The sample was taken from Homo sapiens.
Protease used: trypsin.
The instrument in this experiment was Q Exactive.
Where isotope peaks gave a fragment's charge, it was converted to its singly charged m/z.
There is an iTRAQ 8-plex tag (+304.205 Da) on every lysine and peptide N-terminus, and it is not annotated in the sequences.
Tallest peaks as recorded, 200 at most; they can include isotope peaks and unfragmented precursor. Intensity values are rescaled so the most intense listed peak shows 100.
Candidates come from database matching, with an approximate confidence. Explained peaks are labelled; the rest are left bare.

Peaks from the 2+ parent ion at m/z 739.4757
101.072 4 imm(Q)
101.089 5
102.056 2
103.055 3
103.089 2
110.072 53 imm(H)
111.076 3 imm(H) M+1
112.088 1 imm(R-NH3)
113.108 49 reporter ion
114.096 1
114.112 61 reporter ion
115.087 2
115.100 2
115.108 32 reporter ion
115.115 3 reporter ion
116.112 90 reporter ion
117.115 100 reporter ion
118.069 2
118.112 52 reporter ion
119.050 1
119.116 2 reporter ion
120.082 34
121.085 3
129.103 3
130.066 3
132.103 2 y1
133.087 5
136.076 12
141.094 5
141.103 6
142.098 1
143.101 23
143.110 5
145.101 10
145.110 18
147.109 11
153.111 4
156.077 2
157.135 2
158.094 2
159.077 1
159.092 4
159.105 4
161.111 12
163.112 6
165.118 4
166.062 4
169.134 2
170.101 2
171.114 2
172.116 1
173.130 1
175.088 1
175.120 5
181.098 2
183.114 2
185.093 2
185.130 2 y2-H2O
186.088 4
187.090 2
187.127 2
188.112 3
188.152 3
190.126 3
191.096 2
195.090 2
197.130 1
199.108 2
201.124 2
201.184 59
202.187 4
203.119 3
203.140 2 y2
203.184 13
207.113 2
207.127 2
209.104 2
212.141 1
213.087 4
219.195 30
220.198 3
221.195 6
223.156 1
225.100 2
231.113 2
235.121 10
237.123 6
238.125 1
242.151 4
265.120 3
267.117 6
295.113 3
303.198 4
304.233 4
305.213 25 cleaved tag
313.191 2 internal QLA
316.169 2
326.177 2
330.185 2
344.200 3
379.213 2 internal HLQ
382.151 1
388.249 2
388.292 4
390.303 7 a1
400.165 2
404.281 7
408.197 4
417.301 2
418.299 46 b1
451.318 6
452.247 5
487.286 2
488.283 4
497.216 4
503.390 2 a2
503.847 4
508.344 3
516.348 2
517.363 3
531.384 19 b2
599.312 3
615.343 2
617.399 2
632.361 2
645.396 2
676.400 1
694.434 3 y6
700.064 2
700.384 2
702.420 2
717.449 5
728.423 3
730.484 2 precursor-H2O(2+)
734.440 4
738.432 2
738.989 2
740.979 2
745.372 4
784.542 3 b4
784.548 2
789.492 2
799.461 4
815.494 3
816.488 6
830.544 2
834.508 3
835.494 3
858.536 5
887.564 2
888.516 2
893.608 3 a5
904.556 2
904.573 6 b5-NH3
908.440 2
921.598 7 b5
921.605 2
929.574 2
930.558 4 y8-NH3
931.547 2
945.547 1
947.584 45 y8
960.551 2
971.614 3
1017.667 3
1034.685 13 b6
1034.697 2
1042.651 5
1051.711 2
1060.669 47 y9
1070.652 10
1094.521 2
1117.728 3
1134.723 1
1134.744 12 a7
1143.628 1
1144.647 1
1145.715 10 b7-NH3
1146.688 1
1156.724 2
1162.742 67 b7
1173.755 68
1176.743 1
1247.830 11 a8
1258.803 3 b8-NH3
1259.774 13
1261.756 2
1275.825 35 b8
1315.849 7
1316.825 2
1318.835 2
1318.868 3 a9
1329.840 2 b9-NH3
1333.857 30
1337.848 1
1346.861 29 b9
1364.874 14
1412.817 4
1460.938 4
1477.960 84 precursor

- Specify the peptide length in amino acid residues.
  The peptide is 10 residues long.

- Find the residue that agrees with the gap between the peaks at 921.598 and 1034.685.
  The gap equals 113.087 and corresponds to leucine or isoleucine (L/I), which has a residue mass of 113.084.

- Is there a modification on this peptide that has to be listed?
  The answer is no.

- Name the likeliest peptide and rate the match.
  1. IIPRHLQLAI, almost certain, 99%

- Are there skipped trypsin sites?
  Total missed: 1 (after R4).

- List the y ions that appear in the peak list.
  y1, y2, y6, y8 and y9.